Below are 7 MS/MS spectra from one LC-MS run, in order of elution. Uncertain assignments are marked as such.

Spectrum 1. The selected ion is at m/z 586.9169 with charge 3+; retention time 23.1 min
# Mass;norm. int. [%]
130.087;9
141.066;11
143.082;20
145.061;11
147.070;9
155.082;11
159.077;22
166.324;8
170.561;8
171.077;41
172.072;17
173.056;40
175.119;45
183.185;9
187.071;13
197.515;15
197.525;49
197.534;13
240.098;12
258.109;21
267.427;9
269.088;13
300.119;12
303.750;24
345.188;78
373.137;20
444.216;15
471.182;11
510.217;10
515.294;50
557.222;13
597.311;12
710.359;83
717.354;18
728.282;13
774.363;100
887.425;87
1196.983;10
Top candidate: GEP[+15.9949]GSP[+15.9949]GENGAP[+15.9949]GQMGP[+15.9949]R
Reliability: 0.30
Also possible: GEP[+15.9949]GSP[+15.9949]GENGAPGQM[+15.9949]GP[+15.9949]R (0.05); anything else (0.65)
Too few site-determining ions to place the modification firmly.
Ion assignments (first sequence):
y7	774.363
y3	345.188
y1	175.119
a2	159.077
internal P[+15.9949]GS	258.109
b6	557.222
b2	187.071
internal P[+15.9949]GS-H2O	240.098
b3	300.119
internal P[+15.9949]GENG	471.182

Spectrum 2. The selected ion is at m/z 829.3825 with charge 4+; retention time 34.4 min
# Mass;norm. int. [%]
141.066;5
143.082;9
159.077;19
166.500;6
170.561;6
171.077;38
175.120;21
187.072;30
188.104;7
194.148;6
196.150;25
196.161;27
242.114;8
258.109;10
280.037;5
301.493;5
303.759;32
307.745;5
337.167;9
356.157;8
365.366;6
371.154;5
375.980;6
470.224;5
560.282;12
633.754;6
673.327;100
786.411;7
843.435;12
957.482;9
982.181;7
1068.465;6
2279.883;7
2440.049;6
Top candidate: TGGHC[+57.0215]WSSAESWLPDRC[+57.0215]LC[+57.0215]PLGLPEAGGSR picked at isotope +1
Reliability: 0.60
Also possible: anything else (0.40)
Ion assignments:
y7	673.327
y1	175.120
b2	159.077
y9	843.435
internal EAG	258.109
y7++	337.167
y8	786.411
a3	188.104
b2-H2O	141.066

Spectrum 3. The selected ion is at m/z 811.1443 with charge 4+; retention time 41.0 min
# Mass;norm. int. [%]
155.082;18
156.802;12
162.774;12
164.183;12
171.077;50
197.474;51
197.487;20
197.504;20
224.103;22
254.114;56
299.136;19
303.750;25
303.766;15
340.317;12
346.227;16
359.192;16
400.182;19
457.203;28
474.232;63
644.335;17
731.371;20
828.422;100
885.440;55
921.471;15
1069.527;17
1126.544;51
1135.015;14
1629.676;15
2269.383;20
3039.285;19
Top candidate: GPSGPP[+15.9949]GPDGNKGEP[+15.9949]GVLGAP[+15.9949]GTAGPSGPSGLP[+15.9949]GER
Reliability: 0.25
Also possible: anything else (0.75)
Ion assignments:
y8	828.422
y4	474.232
y9	885.440
y12	1126.544
internal P[+15.9949]G	171.077
y4-NH3	457.203
b3-H2O	224.103
y7	731.371
internal P[+15.9949]GTAG	400.182
b4	299.136
b2	155.082
y11	1069.527
y6	644.335

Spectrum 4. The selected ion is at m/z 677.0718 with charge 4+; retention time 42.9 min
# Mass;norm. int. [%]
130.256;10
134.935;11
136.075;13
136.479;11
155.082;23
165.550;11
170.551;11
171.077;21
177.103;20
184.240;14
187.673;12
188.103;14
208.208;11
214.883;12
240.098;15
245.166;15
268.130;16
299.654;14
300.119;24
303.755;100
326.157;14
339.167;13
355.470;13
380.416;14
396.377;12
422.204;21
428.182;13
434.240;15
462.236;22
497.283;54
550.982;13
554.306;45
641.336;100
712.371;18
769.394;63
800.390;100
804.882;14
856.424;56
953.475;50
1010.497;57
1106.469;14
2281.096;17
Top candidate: GFSGLQGPP[+15.9949]GPP[+15.9949]GSP[+15.9949]GEQGPSGASGPAGPR
Reliability: 0.30
Also possible: anything else (0.70)
Ion assignments:
y7	641.336
y9	769.394
y12	1010.497
y10	856.424
y5	497.283
y11	953.475
y6	554.306
internal P[+15.9949]GE	300.119
internal GP	155.082
b5	462.236
internal P[+15.9949]G	171.077
a2	177.103
y8	712.371
internal GPP[+15.9949]	268.130
a5	434.240

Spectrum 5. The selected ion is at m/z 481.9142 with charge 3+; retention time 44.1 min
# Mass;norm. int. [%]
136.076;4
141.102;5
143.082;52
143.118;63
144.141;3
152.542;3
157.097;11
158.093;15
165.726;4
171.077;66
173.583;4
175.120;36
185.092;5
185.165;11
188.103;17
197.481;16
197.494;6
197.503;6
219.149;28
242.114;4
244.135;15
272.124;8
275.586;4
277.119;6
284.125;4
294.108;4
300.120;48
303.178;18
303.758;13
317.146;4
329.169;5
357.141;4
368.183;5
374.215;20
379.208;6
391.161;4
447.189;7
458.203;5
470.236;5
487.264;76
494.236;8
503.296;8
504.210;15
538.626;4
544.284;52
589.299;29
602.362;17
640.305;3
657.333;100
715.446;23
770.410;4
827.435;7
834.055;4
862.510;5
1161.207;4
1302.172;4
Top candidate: GLP[+15.9949]GEFGLP[+15.9949]GP[+15.9949]AGAR
Reliability: 0.70
Also possible: anything else (0.30)
Ion assignments:
y7	657.333
y5	487.264
internal P[+15.9949]G	171.077
a2	143.118
y6	544.284
internal P[+15.9949]G-CO	143.082
internal P[+15.9949]GE	300.120
y1	175.120
y4	374.215
y3	303.178
internal P[+15.9949]GEFG	504.210
y5++	244.135
y1-NH3	158.093
internal P[+15.9949]A-CO	157.097
internal P[+15.9949]GEF	447.189
y9	827.435
internal EF	277.119
y5-NH3	470.236
y7++	329.169
internal P[+15.9949]A	185.092
internal GP[+15.9949]A	242.114
internal P[+15.9949]GP[+15.9949]	284.125
internal GEFG	391.161
y8	770.410
y7-NH3	640.305

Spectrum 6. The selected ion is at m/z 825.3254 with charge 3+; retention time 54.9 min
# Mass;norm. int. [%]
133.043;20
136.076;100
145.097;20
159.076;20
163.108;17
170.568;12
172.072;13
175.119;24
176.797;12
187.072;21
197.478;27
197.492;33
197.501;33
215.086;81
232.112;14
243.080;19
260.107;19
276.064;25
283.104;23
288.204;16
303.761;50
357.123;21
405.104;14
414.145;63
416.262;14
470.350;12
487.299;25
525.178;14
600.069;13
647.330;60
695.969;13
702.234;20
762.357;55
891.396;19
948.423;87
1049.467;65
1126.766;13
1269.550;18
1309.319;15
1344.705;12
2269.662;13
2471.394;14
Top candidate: C[+57.0215]VN[-17.0265]GQC[+57.0215]VC[+57.0215]DEGYTGEDC[+57.0215]AQLR
Reliability: 0.70
Also possible: C[+57.0215]VNGQ[-17.0265]C[+57.0215]VC[+57.0215]DEGYTGEDC[+57.0215]AQLR (0.05); anything else (0.25)
Too few site-determining ions to place the modification firmly.
Ion assignments (first sequence):
imm(Y)	136.076
y8	948.423
y9	1049.467
b4	414.145
y5	647.330
y6	762.357
y4	487.299
internal C[+57.0215]D	276.064
y1	175.119
internal N[-17.0265]GQ	283.104
b3	357.123
internal EG	187.072
internal TG	159.076
a1	133.043
b6	702.234
b2	260.107
y7	891.396
y11	1269.550
y2	288.204
b5-NH3	525.178
a2	232.112
y3	416.262

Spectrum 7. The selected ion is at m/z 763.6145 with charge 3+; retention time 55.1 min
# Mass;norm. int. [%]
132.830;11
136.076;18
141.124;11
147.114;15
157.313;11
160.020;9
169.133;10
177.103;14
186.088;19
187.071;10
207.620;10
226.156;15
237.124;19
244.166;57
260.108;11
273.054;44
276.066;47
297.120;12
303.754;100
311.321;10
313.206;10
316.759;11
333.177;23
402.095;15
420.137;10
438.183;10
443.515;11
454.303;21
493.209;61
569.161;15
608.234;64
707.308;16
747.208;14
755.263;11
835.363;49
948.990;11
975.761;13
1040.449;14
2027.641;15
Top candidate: C[+39.9949]EEGQC[+57.0215]VC[+57.0215]DEGFAGVDC[+57.0215]GEK
Reliability: 0.40
Also possible: anything else (0.60)
Ion assignments:
y5	608.234
y4	493.209
y8	835.363
b2	273.054
y3	333.177
y6	707.308
y1	147.114
b5-H2O	569.161
b3	402.095
b6	747.208
internal C[+57.0215]VC[+57.0215]	420.137

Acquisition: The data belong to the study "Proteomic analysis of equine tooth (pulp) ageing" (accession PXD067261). The material is from Equus caballus. Experimental condition: material: dental pulp of cheek tooth; extract: guanidine hydrochloride extract. Proteins were proteolysed with trypsin. Measurements were performed with Q Exactive HF as the instrument.